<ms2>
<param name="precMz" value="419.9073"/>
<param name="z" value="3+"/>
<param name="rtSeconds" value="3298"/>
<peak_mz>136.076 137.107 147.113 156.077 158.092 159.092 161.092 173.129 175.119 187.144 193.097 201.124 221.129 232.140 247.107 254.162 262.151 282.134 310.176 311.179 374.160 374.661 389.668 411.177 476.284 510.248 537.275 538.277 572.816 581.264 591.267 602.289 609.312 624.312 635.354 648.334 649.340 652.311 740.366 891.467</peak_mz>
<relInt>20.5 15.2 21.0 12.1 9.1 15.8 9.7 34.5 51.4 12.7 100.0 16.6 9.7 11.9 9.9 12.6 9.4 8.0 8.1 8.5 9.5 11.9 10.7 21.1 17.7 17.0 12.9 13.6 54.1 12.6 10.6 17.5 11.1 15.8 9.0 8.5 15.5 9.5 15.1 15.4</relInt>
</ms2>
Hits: {"IPRPGISQSFR": 0.99}
Chemical formula: C56H92N18O15 | Theoretical neutral mass: 1256.6990 Da | Mass error: +0.9 ppm | Cleavages seen: 5 of 10 | Observed mass: 1256.700 Da
Annotated peaks:
m/z 572.816: y10 2+
m/z 175.119: y1
m/z 624.312: y5
m/z 891.467: y8
m/z 537.275: y4
m/z 158.092: y1-NH3

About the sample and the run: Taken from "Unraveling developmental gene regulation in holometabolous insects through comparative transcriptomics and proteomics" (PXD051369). Material from Bombyx mori was analysed. Conditions of this sample: material: whole animal; time: egg, freshly laid (white); stage: egg. Protease for the digest: trypsin. The spectra come from Orbitrap Exploris 480, and fragmentation was by HCD.